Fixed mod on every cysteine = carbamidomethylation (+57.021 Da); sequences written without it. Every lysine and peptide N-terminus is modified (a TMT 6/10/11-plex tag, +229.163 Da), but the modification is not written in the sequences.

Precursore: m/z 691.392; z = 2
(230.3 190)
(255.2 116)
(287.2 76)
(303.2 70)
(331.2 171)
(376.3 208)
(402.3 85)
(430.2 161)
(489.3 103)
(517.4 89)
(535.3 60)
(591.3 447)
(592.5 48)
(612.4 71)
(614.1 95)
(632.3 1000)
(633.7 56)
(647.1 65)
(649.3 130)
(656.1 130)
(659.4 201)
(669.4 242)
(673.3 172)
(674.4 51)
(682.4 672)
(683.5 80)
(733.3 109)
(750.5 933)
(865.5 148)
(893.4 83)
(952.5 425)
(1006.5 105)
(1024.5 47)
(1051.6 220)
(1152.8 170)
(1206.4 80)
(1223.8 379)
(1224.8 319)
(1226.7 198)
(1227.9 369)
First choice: TVSDTCLK
Confidence: 0.99
Mods: only the fixed ones; Calculated monoisotopic mass: 1380.7688 Da; Intensity explained: 56%; Cleavages seen: 7 of 7; Organism: Paratrimastix pyriformis; Neutral mass: 1380.769 Da
Peak labels:
- 632.3: b4
- 750.5: y4
- 682.4: precursor-H2O(2+)
- 952.5: y6
- 1051.6: y7
- 376.3: y1
- 331.2: b1
- 430.2: b2
- 865.5: y5
- 649.3: y3
- 733.3: b5
- 1006.5: b7
- 489.3: y2 or a3
- 517.4: b3
- 402.3: a2
- 893.4: b6
- 303.2: a1

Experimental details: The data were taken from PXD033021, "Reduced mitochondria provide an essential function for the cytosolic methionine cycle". Sample organism: Paratrimastix pyriformis. Conditions of this sample: material: cells; tmt channels: differential centrifugation subcellular fractions (LOPIT). Proteins were subjected to digestion with trypsin. Mass spectrometer Orbitrap Fusion, fragmentation CID. Fragments were measured at unit resolution, so match them within 0.5 m/z.